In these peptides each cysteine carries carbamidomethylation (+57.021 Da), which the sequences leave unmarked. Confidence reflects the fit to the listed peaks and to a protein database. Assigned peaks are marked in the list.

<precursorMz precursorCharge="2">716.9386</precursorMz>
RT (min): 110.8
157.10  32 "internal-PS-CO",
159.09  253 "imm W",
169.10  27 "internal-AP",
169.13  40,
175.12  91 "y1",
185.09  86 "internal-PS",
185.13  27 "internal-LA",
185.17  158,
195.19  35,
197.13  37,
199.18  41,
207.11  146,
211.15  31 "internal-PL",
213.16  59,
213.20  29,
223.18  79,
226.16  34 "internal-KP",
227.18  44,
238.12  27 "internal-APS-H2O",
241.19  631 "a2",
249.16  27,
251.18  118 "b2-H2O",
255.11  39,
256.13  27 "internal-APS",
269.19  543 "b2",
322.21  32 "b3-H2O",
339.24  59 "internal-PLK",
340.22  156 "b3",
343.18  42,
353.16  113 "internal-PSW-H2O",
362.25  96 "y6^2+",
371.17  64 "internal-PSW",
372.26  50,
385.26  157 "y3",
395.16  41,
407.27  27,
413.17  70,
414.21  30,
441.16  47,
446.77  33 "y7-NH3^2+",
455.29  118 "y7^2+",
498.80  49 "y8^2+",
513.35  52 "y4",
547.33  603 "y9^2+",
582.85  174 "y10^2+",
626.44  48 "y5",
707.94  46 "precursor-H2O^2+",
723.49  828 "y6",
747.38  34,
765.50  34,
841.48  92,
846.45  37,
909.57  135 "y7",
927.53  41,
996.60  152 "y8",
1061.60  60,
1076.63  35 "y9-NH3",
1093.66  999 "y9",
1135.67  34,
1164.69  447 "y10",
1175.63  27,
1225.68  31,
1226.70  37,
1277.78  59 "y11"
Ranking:
  [+42.0106]-LLAPSWPLKPLR [fair, 75%]
Precursor neutral mass: 1431.863 Da

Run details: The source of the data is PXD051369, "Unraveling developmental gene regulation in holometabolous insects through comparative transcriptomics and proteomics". Material from Bombyx mori was analysed. Protein digestion was performed with trypsin. The instrument was Orbitrap Exploris 480, and the fragmentation method was HCD.